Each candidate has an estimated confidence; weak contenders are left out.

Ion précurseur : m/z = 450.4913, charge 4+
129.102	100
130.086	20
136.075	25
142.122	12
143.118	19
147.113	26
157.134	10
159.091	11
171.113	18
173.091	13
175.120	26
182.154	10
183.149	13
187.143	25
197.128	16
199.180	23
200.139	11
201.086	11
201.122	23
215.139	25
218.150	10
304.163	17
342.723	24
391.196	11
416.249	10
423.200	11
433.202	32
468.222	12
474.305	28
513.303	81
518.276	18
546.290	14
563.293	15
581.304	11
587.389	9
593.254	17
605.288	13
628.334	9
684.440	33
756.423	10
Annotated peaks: 147.113 y1+; 218.150 y2+; 416.249 y4+; 513.303 y5+; 628.334 y6+; 756.423 y7+; 468.222 b4+; 581.304 b5+; 129.102 y1-H2O+; 130.086 y1-NH3+; 200.139 y2-H2O+; 201.122 y2-NH3+; 563.293 b5-H2O+; 391.196 internal-DFK
Candidates, best first:
1. [Carbamidomethyl]-SVHSLISDFKDPPTAK (0.65)
2. SVH[Carbamidomethyl]SLISDFKDPPTAK (0.05)
3. another sequence or form (0.30)

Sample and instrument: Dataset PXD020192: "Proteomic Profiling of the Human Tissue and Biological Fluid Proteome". The biological source of the sample is Homo sapiens. Experimental condition: material: medulla oblongata; clinical group: normal. Proteolytic enzyme: trypsin. The spectra come from Q Exactive HF, and fragmentation was by HCD.